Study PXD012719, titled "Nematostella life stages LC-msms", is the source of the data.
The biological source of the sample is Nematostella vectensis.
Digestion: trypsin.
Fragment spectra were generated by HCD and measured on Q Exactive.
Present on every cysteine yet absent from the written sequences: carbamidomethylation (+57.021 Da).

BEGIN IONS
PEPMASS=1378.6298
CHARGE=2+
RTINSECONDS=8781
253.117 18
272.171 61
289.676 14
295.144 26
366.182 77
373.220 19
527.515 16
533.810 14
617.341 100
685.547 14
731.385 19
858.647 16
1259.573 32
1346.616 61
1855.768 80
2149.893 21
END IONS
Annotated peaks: 272.171 y2 | 373.220 y3 | 617.341 y5 | 731.385 y6 | 1259.573 y11 | 1346.616 y12 | 1855.768 y16 | 2149.893 y18 | 295.144 b2 | 366.182 b3
Sequences that fit:
- FFAIQFFGECYSGPNMENPFTPR, good
Elemental formula: C128H174N30O35S2
Calculated monoisotopic mass: 2755.2199 Da
Intensity explained: 84%
Bond coverage: 10 of 22
Protein: Lysozyme (NEMVEDRAFT_v1g242983, A7S5E7)
Residues: 113-135
Precursor neutral mass: 2755.245 Da
Residues the ladder does not order: I4-Q5, G8-Y11, G13-E17, P19-F20, P22-R23